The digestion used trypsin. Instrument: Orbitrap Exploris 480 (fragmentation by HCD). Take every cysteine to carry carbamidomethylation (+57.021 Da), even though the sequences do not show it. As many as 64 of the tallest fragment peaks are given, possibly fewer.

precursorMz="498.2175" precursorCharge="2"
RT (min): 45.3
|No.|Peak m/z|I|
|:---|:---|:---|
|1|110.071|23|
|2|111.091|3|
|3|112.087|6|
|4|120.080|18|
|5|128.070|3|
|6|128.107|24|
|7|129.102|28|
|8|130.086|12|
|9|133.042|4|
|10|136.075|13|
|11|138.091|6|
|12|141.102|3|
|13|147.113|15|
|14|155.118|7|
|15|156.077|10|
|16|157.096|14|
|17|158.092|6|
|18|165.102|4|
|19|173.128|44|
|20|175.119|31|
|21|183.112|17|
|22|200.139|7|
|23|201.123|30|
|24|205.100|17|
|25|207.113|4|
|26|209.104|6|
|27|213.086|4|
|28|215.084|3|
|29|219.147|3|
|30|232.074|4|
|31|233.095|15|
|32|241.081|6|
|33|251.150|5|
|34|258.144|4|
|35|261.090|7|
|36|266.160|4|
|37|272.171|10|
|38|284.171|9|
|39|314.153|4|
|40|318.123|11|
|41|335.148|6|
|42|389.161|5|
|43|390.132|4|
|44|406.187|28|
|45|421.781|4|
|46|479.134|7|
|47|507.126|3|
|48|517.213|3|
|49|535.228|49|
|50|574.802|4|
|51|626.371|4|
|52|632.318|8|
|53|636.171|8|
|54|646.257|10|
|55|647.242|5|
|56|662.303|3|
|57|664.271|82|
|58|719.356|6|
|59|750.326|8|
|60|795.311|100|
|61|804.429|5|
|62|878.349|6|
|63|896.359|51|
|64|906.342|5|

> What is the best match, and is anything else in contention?
VTMEEACR
Match probability: 99%

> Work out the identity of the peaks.
| m/z | ion |
|---|---|
| 175.119 | y1 |
| 335.148 | y2 |
| 406.187 | y3 |
| 535.228 | y4 |
| 664.271 | y5 |
| 795.311 | y6 |
| 896.359 | y7 |
| 201.123 | b2 |
| 158.092 | y1-NH3 |
| 318.123 | y2-NH3 |
| 389.161 | y3-NH3 |
| 517.213 | y4-H2O |
| 646.257 | y5-H2O |
| 647.242 | y5-NH3 |
| 878.349 | y7-H2O |
| 183.112 | b2-H2O |
| 314.153 | b3-H2O |
| 173.128 | a2 |
| 205.100 | int. TM-CO |
| 215.084 | int. TM-H2O |
| 232.074 | int. AC |
| 233.095 | int. TM |
| 261.090 | int. ME |
| 390.132 | int. MEE |
| 112.087 | imm R-NH3 |
| 133.042 | imm C(cam) |

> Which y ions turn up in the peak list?
y1, y2, y3, y4, y5, y6 and y7.